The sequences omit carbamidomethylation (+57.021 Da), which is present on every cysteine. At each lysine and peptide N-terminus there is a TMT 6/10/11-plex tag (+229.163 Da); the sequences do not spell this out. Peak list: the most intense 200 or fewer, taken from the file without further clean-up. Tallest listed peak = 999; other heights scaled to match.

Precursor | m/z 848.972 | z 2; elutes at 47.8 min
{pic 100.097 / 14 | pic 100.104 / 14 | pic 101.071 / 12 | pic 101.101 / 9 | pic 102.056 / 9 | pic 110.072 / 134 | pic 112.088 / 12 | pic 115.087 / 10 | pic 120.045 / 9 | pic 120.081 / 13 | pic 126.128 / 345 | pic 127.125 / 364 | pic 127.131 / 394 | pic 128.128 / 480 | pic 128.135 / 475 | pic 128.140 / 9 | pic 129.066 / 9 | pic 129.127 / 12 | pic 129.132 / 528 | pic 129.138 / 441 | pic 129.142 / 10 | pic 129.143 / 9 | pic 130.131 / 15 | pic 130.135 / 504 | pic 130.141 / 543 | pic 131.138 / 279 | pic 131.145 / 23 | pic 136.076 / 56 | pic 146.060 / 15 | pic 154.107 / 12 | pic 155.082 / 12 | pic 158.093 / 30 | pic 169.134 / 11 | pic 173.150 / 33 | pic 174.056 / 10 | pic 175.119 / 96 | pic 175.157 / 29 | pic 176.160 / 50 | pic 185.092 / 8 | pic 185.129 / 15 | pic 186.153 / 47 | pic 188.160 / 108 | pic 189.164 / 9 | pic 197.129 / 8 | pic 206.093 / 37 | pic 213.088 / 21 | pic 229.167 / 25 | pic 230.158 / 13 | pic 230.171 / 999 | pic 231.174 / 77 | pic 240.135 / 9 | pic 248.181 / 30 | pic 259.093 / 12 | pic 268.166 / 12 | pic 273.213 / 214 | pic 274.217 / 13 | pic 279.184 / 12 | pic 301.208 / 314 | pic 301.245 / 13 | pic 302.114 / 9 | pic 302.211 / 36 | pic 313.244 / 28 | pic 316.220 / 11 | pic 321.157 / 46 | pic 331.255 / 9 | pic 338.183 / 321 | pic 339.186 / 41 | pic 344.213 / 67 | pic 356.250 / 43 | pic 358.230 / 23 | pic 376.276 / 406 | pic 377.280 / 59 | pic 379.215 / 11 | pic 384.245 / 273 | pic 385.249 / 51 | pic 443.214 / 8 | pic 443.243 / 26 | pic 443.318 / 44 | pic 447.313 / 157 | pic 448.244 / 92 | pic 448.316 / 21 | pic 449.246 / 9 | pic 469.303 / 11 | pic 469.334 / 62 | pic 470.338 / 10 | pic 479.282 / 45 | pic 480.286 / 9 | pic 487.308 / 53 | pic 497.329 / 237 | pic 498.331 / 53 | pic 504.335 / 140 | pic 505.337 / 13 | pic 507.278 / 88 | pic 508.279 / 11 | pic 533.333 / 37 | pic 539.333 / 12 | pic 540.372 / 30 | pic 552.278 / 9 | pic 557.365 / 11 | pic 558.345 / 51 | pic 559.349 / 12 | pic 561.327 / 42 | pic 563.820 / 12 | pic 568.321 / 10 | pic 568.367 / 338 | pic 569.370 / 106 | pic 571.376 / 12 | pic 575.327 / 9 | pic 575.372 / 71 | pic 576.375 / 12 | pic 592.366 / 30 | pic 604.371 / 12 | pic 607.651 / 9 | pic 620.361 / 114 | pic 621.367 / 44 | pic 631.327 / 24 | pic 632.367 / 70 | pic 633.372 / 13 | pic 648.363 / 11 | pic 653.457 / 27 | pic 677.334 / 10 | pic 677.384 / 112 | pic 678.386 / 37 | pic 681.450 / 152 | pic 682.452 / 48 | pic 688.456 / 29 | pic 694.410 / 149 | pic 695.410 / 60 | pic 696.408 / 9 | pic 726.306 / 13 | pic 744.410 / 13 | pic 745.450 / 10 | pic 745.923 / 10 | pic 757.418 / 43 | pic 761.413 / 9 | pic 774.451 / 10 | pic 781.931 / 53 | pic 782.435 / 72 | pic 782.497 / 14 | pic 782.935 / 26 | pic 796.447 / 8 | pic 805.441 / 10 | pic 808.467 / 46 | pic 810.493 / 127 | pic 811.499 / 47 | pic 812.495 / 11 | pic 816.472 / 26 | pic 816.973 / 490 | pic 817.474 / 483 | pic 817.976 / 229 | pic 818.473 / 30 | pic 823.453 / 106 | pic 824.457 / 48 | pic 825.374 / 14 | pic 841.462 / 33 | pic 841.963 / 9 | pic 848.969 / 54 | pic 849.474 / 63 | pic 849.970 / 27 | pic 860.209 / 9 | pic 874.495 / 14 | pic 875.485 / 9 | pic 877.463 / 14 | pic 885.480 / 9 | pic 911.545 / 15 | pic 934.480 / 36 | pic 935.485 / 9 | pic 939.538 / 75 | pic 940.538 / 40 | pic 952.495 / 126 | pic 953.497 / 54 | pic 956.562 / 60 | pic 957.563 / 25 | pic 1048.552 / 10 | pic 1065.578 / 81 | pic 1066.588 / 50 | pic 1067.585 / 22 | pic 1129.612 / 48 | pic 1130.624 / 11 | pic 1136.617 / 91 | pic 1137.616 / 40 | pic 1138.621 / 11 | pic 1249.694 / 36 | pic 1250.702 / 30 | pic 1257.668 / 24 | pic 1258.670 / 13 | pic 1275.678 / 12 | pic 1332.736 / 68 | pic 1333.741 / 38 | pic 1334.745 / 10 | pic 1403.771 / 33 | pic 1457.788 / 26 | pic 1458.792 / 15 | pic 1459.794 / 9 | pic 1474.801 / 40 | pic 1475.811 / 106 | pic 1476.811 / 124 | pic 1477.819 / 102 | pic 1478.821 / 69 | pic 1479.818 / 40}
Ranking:
1. AM[+15.9949]LAIEEW[+3.9949]QK, highly likely
Mods: oxidation on M2 and oxidation to kynurenine on W8
Bonds covered: 9 of 9
Protein match: EH domain-binding protein 1-like protein 1 (Ehbp1l1, Q99MS7)
Organism: Mus musculus
Precursor neutral mass: 1695.929 Da
Order not shown by the fragments: none
Marked peaks: 101.07 immonium Q, 102.06 immonium E, 126.13 reporter ion, 127.13 reporter ion, 127.13 reporter ion, 128.13 reporter ion, 128.14 reporter ion, 128.14 reporter ion, 129.13 reporter ion, 129.13 reporter ion, 129.14 reporter ion, 129.14 reporter ion, 129.14 reporter ion, 130.13 reporter ion, 130.14 reporter ion, 130.14 reporter ion, 131.14 reporter ion, 131.15 reporter ion, 230.17 cleaved tag, 231.17 cleaved tag isotope, 273.21 a1, 274.22 a1 isotope, 301.21 b1, 302.21 b1 isotope, 376.28 y1, 377.28 y1 isotope, 384.25 b2-64, 385.25 b2-64 isotope, 443.21 int. AIEE, 448.24 b2, 449.25 b2 isotope, 487.31 y2-17, 497.33 b3-64, 498.33 b3-64 isotope, 504.34 y2, 505.34 y2 isotope, 533.33 a3, 561.33 b3, 568.37 b4-64, 569.37 b4-64 isotope, 604.37 a4, 632.37 b4, 633.37 b4 isotope, 677.38 y3-17, 678.39 y3-17 isotope, 681.45 b5-64, 682.45 b5-64 isotope, 694.41 y3, 695.41 y3 isotope, 696.41 y3 2nd isotope, 745.45 b5, 805.44 y4-18, 810.49 b6-64, 811.50 b6-64 isotope, 816.97 precursor-64(2+), 817.47 precursor-64(2+) isotope, 817.98 precursor-64(2+) 2nd isotope, 818.47 precursor-64(2+) 3rd isotope, 823.45 y4, 824.46 y4 isotope, 848.97 precursor(2+), 849.47 precursor(2+) isotope, 849.97 precursor(2+) 2nd isotope, 874.50 b6, 934.48 y5-18, 935.49 y5-18 isotope, 939.54 b7-64, 940.54 b7-64 isotope, 952.50 y5, 953.50 y5 isotope, 1048.55 y6-17, 1065.58 y6, 1066.59 y6 isotope, 1067.59 y6 2nd isotope, 1129.61 b8-64, 1130.62 b8-64 isotope, 1136.62 y7, 1137.62 y7 isotope, 1138.62 y7 2nd isotope, 1249.69 y8, 1250.70 y8 isotope, 1257.67 b9-64, 1258.67 b9-64 isotope, 1332.74 y9-64, 1333.74 y9-64 isotope, 1334.75 y9-64 2nd isotope

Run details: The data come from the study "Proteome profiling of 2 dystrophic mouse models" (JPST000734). The sample under study is from Mus musculus. Experimental condition: strain: C57BL/6 background; material: tibialis anterior muscle; health: mixed: healthy and Duchenne muscular dystrophy models; time: 16 weeks of age; multiplexed genotypes: wild type, mdx, mdx52 (3 mice each); fraction: IEF fraction 56. Digestion protease: trypsin. The instrument was Q Exactive, and the fragmentation method was HCD.